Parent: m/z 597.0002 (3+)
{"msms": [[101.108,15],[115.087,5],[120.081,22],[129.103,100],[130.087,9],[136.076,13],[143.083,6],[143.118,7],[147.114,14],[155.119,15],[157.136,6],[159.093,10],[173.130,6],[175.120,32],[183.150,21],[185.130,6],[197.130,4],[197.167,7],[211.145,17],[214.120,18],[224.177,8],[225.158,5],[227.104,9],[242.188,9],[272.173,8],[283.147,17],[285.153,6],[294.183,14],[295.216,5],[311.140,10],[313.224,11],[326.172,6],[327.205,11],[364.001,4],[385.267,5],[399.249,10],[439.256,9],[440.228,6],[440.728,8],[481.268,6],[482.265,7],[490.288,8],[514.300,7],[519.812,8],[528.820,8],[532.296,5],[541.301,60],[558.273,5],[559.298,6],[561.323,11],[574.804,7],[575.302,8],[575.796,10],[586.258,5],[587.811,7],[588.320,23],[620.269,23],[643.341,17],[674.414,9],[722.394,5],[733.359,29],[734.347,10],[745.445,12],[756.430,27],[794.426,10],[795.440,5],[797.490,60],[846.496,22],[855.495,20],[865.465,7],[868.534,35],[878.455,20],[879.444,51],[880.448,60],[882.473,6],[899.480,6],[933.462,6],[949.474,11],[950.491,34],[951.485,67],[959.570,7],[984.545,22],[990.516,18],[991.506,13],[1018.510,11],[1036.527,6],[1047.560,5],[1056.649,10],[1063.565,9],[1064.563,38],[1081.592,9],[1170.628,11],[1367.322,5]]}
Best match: SSKGEMIPLTALATIEK
P(correct): 0.90
Close rivals: none
Theoretical neutral mass: 1787.9703 Da
Explained intensity: 21%
Backbone bonds with an ion: 9 of 16
Observed mass: 1787.979 Da
Interpreted peaks: y1 +K = 147.114, y4 +TIE = 490.288, y5 +A = 561.323, y6 +L = 674.414, y7 +A = 745.445, y8 +T = 846.496, y9 +L = 959.570, y10 +P = 1056.649, y10(2+) = 528.820, b6 = 620.269, b7 +I = 733.359, y1-18 = 129.103, y1-17 = 130.087, y10-18(2+) = 519.812, b3-18 = 285.153, b3-18(2+) = 143.083, Imm-K = 101.108
Probably mixed in: AAAIAPVLAELR (2+), giving y1 = 175.120, b3 = 214.120, b4 = 327.205, y7 = 797.490, y8 = 868.534

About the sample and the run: The peptides result from digestion with trypsin. Instrument: Orbitrap Exploris 480, HCD.